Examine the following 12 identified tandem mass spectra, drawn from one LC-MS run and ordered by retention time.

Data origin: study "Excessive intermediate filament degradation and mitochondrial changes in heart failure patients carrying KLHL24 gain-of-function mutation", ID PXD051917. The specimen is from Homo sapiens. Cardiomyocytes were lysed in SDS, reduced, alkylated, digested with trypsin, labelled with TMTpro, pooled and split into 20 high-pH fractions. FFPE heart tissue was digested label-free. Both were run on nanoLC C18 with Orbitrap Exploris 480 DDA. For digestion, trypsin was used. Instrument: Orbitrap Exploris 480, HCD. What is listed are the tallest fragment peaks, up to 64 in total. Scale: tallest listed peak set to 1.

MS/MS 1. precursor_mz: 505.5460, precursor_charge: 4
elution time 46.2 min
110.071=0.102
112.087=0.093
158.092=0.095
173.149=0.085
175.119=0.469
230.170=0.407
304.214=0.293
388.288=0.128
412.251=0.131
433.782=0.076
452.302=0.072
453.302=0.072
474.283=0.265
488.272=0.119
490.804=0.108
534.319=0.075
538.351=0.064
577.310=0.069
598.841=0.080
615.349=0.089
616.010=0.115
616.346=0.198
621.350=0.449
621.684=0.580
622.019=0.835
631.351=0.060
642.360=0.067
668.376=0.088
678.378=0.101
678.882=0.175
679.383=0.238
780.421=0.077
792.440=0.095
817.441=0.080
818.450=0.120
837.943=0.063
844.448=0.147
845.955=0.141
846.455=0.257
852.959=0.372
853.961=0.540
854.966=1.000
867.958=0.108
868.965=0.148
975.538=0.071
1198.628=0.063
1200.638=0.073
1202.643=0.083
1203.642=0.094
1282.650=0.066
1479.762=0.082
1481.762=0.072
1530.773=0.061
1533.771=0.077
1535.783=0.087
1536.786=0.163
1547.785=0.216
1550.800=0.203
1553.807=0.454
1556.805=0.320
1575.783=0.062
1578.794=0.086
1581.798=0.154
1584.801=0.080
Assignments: {"y1+": 175.119, "y2++": 304.214, "y4++": 412.251, "b3++": 490.804, "y1-NH3+": 158.092, "immonium R-NH3": 112.087, "b5++": 598.841, "b2++": 433.782, "b4++": 534.319, "y7++": 577.310, "b6++": 642.360, "y8+": 1282.650}
Putative IDs:
1) (+304.21)-K(+304.21)ENSESEK(+304.21)R - 0.90

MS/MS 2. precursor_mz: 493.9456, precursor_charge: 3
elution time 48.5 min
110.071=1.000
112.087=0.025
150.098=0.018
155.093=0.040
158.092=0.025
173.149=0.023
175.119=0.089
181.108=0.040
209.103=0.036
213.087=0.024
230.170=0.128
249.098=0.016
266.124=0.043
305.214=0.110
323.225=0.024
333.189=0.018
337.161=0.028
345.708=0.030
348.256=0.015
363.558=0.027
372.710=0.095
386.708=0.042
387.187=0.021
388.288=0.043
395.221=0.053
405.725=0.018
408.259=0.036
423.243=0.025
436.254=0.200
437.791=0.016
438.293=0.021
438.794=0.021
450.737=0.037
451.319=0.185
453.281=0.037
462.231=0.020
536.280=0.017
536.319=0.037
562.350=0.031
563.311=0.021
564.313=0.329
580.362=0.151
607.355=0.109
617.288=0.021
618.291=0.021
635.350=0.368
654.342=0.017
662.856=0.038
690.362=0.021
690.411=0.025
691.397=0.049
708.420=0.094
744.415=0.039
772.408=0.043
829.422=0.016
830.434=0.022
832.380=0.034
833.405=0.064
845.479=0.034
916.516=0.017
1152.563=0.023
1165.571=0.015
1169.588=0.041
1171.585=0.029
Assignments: {"immonium H": 110.071, "b3+": 635.350, "b2+": 564.313, "b1+": 436.254, "y1+": 451.319, "y2+": 580.362, "cleaved tag": 305.214, "a3+": 607.355, "y3+": 708.420, "y3-NH3+": 691.397, "b4+": 772.408, "HQ internal": 266.124, "b4++": 386.708, "AH-CO internal": 181.108, "a4+": 744.415, "b5++": 450.737, "a2+": 536.319, "AH internal": 209.103, "a1+": 408.259, "y4+": 845.479, "y2-H2O+": 562.350, "y3-H2O++": 345.708, "QAH internal": 337.161, "y4++": 423.243, "y3-H2O+": 690.411, "y5+": 916.516}
Putative IDs:
1) (+304.21)-MQAHQEK(+304.21) - 0.99

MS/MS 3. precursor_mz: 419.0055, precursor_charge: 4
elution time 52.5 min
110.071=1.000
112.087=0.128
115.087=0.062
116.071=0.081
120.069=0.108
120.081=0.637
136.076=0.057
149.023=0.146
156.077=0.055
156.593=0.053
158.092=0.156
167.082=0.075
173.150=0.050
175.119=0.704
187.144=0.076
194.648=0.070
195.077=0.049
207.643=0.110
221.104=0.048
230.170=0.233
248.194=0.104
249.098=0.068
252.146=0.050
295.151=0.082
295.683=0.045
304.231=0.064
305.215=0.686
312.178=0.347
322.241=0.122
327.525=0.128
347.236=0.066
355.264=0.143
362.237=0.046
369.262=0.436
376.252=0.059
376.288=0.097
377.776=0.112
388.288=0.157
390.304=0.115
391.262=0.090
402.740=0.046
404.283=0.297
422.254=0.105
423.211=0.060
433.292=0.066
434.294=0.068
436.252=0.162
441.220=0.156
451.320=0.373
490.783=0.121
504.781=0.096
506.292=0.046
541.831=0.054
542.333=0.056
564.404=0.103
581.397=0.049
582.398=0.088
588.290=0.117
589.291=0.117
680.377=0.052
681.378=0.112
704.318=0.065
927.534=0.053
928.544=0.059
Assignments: {"immonium H": 110.071, "cleaved tag": 305.215, "y1+": 451.320, "b5++": 436.252, "immonium R-NH3": 112.087, "y2+": 564.404, "b6++": 504.781, "y1-NH3+": 434.294, "y7++": 542.333, "b2++": 295.683}
Putative IDs:
1) (+304.21)-ERPPSHTLK(+304.21) - 0.98

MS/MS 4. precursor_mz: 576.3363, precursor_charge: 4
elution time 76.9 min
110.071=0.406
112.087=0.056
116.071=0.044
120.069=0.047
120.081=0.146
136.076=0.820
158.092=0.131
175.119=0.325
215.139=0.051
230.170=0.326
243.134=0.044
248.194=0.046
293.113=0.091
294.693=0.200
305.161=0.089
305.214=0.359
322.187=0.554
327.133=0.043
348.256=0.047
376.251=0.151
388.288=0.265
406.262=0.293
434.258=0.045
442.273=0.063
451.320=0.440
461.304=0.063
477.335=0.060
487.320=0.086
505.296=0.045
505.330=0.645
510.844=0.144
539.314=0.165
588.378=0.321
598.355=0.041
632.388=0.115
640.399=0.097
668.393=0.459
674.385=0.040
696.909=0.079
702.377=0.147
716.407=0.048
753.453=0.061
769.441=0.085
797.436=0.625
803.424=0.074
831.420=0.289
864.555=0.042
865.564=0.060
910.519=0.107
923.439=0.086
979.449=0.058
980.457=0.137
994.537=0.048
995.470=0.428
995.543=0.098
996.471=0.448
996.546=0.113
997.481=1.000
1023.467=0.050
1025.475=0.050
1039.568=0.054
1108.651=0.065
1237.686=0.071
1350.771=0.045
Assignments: {"immonium Y": 136.076, "b2+": 505.330, "b4+": 797.436, "b3+": 668.393, "y1+": 451.320, "immonium H": 110.071, "cleaved tag": 305.214, "y2+": 588.378, "b1+": 406.262, "y2++": 294.693, "y3++": 510.844, "y5++": 632.388, "b5+": 910.519, "a3+": 640.399, "YE internal": 293.113, "b2-H2O+": 487.320, "a4+": 769.441, "y6++": 696.909, "y7++": 753.453, "a2+": 477.335, "b6+": 1039.568, "EL-CO internal": 215.139, "EL internal": 243.134}
Putative IDs:
1) (+304.21)-TVYELENEK(+304.21)HK(+304.21) - 0.99

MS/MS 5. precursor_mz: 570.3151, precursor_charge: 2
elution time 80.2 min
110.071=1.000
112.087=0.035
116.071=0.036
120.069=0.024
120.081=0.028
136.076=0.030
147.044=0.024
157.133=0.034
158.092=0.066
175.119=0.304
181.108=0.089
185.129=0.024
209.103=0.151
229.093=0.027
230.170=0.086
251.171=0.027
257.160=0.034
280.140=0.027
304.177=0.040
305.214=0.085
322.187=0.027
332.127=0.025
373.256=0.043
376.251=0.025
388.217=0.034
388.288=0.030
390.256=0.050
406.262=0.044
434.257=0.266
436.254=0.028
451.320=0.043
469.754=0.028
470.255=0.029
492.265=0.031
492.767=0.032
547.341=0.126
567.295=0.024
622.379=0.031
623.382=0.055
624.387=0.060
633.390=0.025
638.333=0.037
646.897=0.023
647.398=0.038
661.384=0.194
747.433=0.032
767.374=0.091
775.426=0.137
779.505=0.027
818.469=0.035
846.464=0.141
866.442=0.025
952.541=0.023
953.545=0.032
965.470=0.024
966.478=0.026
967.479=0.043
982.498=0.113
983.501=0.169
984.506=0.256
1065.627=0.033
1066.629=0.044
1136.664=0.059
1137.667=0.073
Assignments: {"y1+": 175.119, "b4+": 767.374, "cleaved tag": 305.214, "y1-NH3+": 158.092, "y3+": 373.256, "b3+": 638.333, "immonium R-NH3": 112.087, "y2-NH3+": 257.160, "b1+": 436.254, "b5+": 866.442, "b2+": 567.295}
Putative IDs:
1) (+304.21)-MMAEVVR - 0.90

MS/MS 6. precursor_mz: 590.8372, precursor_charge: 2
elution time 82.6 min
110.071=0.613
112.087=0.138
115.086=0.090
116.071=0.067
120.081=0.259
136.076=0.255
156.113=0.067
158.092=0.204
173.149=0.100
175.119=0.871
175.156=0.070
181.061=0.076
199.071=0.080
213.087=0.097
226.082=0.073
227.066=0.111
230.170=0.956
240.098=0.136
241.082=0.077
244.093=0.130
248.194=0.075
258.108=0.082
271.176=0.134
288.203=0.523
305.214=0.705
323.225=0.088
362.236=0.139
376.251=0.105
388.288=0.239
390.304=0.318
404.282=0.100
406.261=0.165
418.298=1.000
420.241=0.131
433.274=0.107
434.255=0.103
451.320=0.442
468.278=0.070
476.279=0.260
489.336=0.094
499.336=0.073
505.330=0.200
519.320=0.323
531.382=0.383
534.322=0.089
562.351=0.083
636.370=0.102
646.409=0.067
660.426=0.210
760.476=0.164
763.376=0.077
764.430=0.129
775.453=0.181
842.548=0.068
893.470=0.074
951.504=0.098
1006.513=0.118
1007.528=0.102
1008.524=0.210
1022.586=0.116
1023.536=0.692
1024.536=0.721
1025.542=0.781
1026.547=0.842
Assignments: {"b1+": 418.298, "y1+": 175.119, "cleaved tag": 305.214, "y2+": 288.203, "a1+": 390.304, "y1-NH3+": 158.092, "b2+": 505.330, "immonium R-NH3": 112.087, "y2-NH3+": 271.176, "b4+": 764.430, "b3+": 636.370, "y6+": 763.376, "b5+": 893.470}
Putative IDs:
1) (+304.21)-LSMQELR - 0.99

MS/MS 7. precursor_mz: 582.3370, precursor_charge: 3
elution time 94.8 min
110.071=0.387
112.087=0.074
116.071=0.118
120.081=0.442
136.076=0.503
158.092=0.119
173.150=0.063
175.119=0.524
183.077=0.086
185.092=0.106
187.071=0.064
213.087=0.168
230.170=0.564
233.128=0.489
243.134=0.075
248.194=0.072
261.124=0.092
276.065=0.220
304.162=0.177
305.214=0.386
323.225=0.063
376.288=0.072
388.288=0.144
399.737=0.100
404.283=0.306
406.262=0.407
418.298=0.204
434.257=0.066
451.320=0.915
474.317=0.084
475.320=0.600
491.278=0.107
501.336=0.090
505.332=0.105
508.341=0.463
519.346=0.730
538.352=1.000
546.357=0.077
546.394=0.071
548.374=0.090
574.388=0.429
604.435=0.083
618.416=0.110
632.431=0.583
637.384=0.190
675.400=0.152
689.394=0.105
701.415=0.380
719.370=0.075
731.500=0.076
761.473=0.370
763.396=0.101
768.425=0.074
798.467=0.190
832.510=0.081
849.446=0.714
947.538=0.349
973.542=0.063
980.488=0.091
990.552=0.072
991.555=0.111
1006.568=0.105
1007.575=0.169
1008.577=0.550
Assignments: {"y2+": 538.352, "y1+": 451.320, "b2+": 519.346, "b3+": 632.431, "immonium Y": 136.076, "b1+": 406.262, "cleaved tag": 305.214, "y3+": 701.415, "b4+": 761.473, "b6+": 947.538, "y4+": 798.467, "y4++": 399.737, "b2-H2O+": 501.336, "a3+": 604.435, "b5+": 832.510}
Putative IDs:
1) (+304.21)-TLLEADPYSK(+304.21) - 0.99
Probable second peptide in the scan: (+304.21)-VAVC(+57.02)DMMEGK(+304.21), 3+, precursor 583.31. Ions: b2+ 475.320, y2+ 508.341, b3+ 574.388, y3+ 637.384, y4+ 768.425, b5+ 849.446, b6+ 980.488

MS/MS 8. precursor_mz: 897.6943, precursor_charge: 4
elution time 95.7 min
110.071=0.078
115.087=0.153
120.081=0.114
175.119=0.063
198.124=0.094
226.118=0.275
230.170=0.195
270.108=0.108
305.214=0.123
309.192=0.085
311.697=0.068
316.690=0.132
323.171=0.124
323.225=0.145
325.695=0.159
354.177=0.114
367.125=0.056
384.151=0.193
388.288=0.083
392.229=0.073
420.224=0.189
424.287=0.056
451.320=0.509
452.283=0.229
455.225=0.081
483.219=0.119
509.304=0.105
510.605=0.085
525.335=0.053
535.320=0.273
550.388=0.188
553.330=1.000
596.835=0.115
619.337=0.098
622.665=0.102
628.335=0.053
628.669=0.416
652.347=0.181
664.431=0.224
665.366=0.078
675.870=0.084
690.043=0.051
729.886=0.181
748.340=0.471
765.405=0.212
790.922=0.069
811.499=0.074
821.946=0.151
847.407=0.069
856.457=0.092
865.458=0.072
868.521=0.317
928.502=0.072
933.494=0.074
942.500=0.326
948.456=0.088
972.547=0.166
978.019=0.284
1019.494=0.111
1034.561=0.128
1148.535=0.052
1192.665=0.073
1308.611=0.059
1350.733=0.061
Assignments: {"b2+": 553.330, "y7+": 748.340, "b2-H2O+": 535.320, "b1+": 452.283, "PPPQ internal": 420.224, "b6+": 972.547, "PPQ internal": 323.171, "cleaved tag": 305.214, "QPQ internal": 354.177, "immonium F": 120.081, "y10+": 1019.494, "y9+": 948.456, "y8+": 847.407, "y12++": 790.922, "y1+": 175.119, "y20++": 1308.611, "a1+": 424.287, "a2+": 525.335, "y11+": 1148.535}
Putative IDs:
1) (+304.21)-FTPPPQPQQC(+57.02)MEFDK(+304.21)EATVPC(+57.02)SATGR - 0.90

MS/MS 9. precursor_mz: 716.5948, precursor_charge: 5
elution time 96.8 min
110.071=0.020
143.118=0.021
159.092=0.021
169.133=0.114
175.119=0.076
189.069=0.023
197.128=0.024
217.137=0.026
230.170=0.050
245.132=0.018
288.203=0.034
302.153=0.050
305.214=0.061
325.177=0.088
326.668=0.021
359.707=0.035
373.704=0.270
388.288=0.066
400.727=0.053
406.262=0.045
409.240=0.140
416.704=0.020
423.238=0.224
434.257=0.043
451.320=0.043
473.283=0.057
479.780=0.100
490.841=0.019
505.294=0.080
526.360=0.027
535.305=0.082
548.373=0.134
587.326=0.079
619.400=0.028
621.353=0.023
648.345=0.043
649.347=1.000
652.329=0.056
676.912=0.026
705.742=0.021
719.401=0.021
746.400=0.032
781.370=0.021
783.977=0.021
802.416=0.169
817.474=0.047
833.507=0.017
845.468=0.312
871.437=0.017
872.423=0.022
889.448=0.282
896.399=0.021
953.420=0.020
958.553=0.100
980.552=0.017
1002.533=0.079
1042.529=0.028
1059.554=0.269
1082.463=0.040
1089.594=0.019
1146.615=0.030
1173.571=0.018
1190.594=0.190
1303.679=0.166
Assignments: {"y2+": 548.373, "b2+": 505.294, "cleaved tag": 305.214, "b3+": 652.329, "a1+": 406.262, "y1+": 451.320, "b1+": 434.257, "b7+": 1082.463, "y5++": 619.400, "y4++": 526.360, "y6++": 676.912, "b4+": 781.370, "b5+": 896.399, "y8++": 783.977, "immonium W": 159.092, "b6+": 953.420, "y3++": 490.841, "y9++": 833.507}
Putative IDs:
1) (+304.21)-EAM(+15.99)EDGEIDGNK(+304.21)VTLDWAK(+304.21)PK(+304.21) - 0.90

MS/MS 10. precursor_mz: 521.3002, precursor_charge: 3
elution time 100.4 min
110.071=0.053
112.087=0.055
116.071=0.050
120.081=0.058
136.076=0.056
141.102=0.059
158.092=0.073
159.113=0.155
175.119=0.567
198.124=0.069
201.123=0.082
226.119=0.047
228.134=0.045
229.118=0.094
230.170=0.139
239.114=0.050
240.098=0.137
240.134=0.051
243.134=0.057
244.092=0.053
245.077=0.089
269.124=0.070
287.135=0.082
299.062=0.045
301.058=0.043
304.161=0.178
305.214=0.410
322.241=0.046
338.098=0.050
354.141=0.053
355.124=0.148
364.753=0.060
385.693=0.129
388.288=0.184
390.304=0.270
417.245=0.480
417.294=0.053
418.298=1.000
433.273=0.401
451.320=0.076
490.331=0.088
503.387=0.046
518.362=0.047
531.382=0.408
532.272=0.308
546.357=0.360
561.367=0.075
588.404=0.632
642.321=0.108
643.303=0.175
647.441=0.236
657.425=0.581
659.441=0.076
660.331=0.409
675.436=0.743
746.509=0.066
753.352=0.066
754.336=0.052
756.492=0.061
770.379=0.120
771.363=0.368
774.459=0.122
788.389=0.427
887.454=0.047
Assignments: {"b1+": 418.298, "b4+": 675.436, "b3+": 588.404, "b4-H2O+": 657.425, "y1+": 175.119, "y3+": 417.245, "y6+": 788.389, "cleaved tag": 305.214, "y5+": 660.331, "b2+": 531.382, "y6-NH3+": 771.363, "y4+": 532.272, "a1+": 390.304, "a4+": 647.441, "y2+": 304.161, "y5-NH3+": 643.303, "y6-H2O++": 385.693, "y6-H2O+": 770.379, "y5-H2O+": 642.321, "DL internal": 229.118, "DL-CO internal": 201.123, "y2-NH3+": 287.135, "y1-NH3+": 158.092, "b5-H2O+": 756.492, "LE internal": 243.134, "immonium R-NH3": 112.087, "QD internal": 244.092, "y7+": 887.454, "a2+": 503.387, "VQ internal": 228.134}
Putative IDs:
1) (+304.21)-LLGSVQQDLER - 0.99

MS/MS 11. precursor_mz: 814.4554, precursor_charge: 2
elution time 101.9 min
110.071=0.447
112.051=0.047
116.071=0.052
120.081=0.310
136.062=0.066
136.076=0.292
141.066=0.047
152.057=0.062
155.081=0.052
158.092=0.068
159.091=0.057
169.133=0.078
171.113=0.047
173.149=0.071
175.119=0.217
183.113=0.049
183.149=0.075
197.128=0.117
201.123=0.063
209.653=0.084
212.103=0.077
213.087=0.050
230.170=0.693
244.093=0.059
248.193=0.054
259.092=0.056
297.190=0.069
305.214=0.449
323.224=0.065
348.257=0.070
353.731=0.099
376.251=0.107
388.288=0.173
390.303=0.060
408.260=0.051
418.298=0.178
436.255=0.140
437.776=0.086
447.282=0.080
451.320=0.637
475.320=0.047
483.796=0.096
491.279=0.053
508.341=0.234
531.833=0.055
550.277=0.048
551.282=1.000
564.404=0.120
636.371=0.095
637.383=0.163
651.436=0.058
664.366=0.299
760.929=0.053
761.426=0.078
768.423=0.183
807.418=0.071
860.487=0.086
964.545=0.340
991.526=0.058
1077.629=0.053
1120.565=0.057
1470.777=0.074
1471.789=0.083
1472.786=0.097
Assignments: {"b2+": 551.282, "y1+": 451.320, "cleaved tag": 305.214, "y6+": 964.545, "b3+": 664.366, "y2+": 508.341, "y4+": 768.423, "y3+": 637.383, "b1+": 436.255, "a3+": 636.371, "b5+": 860.487, "b6+": 991.526, "b7+": 1120.565, "y7+": 1077.629, "a1+": 408.260}
Putative IDs:
1) (+304.21)-MDIPVMEGK(+304.21) - 0.99

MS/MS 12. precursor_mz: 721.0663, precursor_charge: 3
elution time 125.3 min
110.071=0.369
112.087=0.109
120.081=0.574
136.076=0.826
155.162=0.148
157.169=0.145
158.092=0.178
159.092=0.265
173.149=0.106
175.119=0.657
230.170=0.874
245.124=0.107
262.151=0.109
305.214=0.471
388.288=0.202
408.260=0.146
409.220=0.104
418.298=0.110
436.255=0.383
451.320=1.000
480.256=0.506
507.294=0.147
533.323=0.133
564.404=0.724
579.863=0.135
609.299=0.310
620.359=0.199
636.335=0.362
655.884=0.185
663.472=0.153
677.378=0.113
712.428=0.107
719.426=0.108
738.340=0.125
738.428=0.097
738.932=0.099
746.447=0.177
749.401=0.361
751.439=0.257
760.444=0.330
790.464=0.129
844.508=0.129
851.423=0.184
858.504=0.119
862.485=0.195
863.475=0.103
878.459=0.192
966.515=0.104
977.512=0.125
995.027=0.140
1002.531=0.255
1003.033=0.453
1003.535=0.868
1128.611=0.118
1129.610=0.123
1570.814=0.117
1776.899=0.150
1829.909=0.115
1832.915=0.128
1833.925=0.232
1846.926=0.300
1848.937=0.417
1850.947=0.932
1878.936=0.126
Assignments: {"y1+": 175.119, "immonium F": 120.081, "y4+": 480.256, "cleaved tag": 305.214, "b1+": 436.255, "b3+": 636.335, "y5+": 609.299, "b5+": 878.459, "b6++": 655.884, "y7+": 851.423, "y1-NH3+": 158.092, "b2+": 507.294, "a1+": 408.260, "y6+": 738.340, "immonium R-NH3": 112.087, "y2+": 262.151, "b7++": 712.428, "y2-NH3+": 245.124, "y3+": 409.220, "y12++": 863.475}
Putative IDs:
1) (+304.21)-MAELEK(+304.21)LEEAFSR - 0.99